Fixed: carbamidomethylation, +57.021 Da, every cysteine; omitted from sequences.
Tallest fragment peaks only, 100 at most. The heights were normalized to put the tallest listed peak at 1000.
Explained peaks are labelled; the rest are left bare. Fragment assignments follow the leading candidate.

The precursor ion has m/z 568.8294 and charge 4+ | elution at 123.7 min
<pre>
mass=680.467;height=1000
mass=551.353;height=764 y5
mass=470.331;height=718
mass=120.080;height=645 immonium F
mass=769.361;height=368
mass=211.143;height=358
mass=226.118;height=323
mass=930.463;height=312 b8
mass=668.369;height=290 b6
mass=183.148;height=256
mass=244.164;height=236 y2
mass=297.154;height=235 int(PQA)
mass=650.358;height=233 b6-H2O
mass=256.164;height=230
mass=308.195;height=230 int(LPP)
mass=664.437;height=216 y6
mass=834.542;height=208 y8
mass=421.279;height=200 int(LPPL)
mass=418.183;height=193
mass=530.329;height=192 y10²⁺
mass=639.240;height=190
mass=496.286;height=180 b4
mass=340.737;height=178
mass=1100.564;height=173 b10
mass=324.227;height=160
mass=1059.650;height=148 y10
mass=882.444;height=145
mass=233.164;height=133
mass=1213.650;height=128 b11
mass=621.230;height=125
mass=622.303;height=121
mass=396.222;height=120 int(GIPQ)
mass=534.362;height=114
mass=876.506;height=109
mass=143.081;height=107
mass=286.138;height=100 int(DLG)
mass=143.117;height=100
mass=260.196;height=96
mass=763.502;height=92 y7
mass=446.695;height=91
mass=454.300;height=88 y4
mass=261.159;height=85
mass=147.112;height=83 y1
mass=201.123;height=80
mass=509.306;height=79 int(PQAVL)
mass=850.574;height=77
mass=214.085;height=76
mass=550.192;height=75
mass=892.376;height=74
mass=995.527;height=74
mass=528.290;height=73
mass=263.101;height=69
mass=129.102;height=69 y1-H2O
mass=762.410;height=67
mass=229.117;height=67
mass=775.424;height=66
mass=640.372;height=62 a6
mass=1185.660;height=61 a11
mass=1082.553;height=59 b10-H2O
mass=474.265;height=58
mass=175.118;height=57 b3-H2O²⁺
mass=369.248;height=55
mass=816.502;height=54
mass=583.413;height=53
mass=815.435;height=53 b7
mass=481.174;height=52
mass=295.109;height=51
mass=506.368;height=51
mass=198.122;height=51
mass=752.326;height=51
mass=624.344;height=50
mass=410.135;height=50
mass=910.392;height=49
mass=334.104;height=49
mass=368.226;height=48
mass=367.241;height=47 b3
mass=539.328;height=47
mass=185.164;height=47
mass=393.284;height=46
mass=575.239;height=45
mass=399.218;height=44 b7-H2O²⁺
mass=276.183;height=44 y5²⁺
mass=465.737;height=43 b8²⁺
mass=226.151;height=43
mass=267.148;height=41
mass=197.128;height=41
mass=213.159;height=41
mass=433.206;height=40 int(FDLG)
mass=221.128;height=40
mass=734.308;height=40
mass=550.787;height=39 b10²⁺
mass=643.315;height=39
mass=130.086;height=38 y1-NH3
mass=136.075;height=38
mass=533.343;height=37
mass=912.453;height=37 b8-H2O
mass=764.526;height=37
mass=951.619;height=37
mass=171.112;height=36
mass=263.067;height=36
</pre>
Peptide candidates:
* RPLEATFDLGIPQAVLPPLPK 99%
Modifications: none
Mass error: -4.7 ppm
Explained intensity: 43%
Backbone bonds with an ion: 14 of 20
From protein: Muscleblind-like protein 1 (MBNL1, Q9NR56)
Residues: 279-299
Measured neutral mass: 2271.288 Da
Looks chimeric with: FM[Oxidation]DASALTGIPLPLIK (3+, m/z 568.32): y2 at 260.196 | b2 at 295.109 | b3 at 410.135 | y4 at 470.331 | b4 at 481.174 | y5 at 583.413 | b6 at 639.240 | y6 at 680.467 | b7 at 752.326 | y8 at 850.574 | b9 at 910.392 | y9 at 951.619

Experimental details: Species of origin: Homo sapiens. Experimental condition: run type: fraction series; strain: HEK293; material: cells; dose: 1 mg peptide; fraction: 03. The peptides result from digestion with trypsin. Fragmentation | HCD.